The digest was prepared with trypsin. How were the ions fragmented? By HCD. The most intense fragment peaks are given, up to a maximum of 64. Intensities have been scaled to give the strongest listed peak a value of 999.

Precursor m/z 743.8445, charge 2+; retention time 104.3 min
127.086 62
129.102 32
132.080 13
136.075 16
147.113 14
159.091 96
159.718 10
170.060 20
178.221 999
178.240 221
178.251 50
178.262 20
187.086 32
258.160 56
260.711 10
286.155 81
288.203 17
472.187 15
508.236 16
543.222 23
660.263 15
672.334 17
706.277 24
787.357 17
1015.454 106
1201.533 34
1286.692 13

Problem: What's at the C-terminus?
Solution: K (lysine).

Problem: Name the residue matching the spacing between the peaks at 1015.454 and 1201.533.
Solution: For a gap of 186.079, the match is tryptophan (W), with residue mass 186.079.

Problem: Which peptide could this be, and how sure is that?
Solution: VWWPMDQAYYK
Chance of being right: 98%

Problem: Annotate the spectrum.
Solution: y1-H2O (129.10); Y immonium (136.08); y1 (147.11); W immonium (159.09); a2 (258.16); b2 (286.16); internal-PMDQ (472.19); y8++ (508.24); internal-PMDQA (543.22); y5 (672.33); y6 (787.36); y8 (1015.45); y9 (1201.53)